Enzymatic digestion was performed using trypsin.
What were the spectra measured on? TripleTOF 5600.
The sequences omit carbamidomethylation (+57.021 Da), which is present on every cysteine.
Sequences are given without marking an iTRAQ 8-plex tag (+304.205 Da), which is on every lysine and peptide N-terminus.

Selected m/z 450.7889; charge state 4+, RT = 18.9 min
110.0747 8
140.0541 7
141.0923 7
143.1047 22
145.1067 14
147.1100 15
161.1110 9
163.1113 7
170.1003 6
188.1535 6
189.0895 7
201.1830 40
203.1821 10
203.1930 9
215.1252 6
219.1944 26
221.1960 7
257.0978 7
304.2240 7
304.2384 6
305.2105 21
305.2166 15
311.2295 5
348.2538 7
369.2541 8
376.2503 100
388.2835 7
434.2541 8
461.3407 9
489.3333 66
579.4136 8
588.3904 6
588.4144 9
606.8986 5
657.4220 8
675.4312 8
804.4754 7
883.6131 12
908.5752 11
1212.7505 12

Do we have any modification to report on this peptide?
No modifications to list.

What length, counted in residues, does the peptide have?
Peptide length = 8 residues.

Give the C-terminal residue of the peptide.
K (lysine).

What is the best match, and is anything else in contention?
ALVSELKK
How sure: 0.99
Not ruled out: none

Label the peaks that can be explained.
b(1) = 376.2503 | b(2) = 489.3333 | cleaved tag = 305.2105 | y(2) = 883.6131 | a(2) = 461.3407 | b(4) = 675.4312 | b(4)-H2O = 657.4220 | b(5) = 804.4754 | a(1) = 348.2538 | y(5)^2 = 606.8986